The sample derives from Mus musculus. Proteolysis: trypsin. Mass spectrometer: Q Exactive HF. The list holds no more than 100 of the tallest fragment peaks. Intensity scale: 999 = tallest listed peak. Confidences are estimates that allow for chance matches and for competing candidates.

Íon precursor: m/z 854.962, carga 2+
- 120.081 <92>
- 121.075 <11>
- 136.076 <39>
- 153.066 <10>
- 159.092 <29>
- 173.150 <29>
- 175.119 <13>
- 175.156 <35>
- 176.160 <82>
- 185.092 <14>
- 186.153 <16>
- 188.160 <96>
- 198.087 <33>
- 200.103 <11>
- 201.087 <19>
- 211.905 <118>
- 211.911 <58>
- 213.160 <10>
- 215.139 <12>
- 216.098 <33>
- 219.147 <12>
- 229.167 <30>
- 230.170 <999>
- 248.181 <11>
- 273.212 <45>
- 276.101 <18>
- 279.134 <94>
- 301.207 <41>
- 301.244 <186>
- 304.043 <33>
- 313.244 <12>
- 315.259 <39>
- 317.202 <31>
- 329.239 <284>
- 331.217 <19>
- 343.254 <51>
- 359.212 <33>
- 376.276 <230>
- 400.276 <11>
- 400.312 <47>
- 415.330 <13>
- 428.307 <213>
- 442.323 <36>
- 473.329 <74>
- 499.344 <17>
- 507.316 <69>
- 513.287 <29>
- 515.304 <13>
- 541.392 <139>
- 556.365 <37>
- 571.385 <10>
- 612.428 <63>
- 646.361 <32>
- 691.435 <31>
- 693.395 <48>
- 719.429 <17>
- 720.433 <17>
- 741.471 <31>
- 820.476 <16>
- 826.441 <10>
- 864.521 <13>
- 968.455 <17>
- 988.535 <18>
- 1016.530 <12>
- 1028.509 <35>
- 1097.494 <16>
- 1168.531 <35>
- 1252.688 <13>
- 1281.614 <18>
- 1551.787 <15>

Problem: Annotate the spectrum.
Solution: 376.28 = y1+ +K(tmt), 507.32 = y2+ +M, 693.40 = y3+ +W, 968.46 = y5+ +DC(cam), 1097.49 = y6+ +E, 1168.53 = y7+ +A, 1281.61 = y8+ +L, 329.24 = b1+ +(tmt)-V, 428.31 = b2+ +V, 541.39 = b3+ +L, 612.43 = b4+ +A, 741.47 = b5+ +E, 1016.53 = b7+ +DC(cam), 301.24 = a1+, 400.31 = a2+, 988.54 = a7+, 159.09 = imm. W, 230.17 = tag ion

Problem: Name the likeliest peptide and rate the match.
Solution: (tmt)-VVLAEDC(cam)WMK(tmt)
Confidence: confident, 99%
Also possible: -